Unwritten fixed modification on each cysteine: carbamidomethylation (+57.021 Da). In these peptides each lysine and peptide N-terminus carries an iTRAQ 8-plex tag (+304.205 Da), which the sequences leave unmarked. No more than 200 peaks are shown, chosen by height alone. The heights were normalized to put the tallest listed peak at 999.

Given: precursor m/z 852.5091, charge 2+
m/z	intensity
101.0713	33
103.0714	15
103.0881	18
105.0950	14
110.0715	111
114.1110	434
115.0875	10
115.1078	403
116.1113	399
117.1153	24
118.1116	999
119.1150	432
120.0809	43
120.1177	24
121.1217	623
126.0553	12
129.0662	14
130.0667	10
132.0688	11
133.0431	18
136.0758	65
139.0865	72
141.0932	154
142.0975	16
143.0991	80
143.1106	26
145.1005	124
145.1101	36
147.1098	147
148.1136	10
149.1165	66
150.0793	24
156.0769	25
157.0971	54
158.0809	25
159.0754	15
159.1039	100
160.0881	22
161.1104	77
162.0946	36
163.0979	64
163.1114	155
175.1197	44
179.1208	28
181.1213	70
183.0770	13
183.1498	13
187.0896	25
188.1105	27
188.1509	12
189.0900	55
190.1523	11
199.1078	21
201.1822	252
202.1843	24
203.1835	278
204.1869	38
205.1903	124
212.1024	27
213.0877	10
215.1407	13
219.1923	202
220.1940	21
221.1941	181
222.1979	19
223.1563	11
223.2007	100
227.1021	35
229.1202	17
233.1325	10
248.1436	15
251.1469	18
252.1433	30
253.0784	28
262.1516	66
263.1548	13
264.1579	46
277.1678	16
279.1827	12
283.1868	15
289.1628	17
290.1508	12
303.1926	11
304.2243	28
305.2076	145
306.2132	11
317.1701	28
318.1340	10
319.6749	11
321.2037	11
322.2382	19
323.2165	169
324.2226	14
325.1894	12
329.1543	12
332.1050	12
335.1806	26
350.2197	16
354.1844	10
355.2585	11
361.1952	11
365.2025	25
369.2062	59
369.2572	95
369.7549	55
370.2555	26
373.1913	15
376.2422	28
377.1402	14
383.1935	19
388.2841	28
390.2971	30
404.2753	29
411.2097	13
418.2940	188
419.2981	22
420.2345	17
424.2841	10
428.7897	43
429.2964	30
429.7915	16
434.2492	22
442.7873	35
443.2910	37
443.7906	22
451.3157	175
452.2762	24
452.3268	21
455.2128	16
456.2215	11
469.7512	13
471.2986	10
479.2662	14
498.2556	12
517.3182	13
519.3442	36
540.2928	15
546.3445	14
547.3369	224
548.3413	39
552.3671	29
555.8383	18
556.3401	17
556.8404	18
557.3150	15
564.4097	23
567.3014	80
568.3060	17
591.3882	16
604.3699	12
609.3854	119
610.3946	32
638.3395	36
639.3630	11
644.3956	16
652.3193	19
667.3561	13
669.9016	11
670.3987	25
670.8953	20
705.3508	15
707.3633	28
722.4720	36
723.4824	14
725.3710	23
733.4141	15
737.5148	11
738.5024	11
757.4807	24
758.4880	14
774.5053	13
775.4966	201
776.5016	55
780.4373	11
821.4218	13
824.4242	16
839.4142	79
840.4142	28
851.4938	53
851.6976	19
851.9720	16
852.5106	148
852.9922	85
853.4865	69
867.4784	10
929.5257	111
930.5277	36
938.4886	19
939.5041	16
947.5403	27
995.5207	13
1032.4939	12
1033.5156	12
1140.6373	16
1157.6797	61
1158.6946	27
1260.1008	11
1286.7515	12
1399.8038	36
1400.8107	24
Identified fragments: 451.3157 [y1 +K] | 564.4097 [y2 +L] | 775.4966 [y4 +PN] | 947.5403 [y6 +GD] | 1157.6797 [y8 +PI] | 418.2940 [b1 +L] | 547.3369 [b2 +E] | 644.3956 [b3 +P] | 757.4807 [b4 +I] | 929.5257 [b6 +GD] | 1140.6373 [b8 +PN] | 390.2971 [a1] | 519.3442 [a2] | 852.5106 [precursor++] | 114.1110 [tag reporter] | 115.1078 [tag reporter] | 116.1113 [tag reporter] | 117.1153 [tag reporter] | 118.1116 [tag reporter] | 119.1150 [tag reporter] | 120.1177 [tag reporter] | 121.1217 [tag reporter] | 419.2981 [b1 M+1] | 548.3413 [b2 M+1] | 758.4880 [b4 M+1] | 776.5016 [y4 M+1] | 930.5277 [b6 M+1]
Proposed peptide: LEPIGDPNLK
Confidence: high
Elemental formula: C63[13C]14H130N18[15N]2O22
Precursor error: -2.5 ppm
Intensity explained: 43%
Backbone bonds with an ion: 7 of 9
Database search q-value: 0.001

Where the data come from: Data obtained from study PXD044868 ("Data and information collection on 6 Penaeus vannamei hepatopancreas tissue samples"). In terms of species, the sample is from Penaeus vannamei. Sample details: material: hepatopancreas; treatment: white spot syndrome virus infection; time: 12 h post infection. Proteins were subjected to digestion with trypsin. The instrument in this experiment was Q Exactive HF.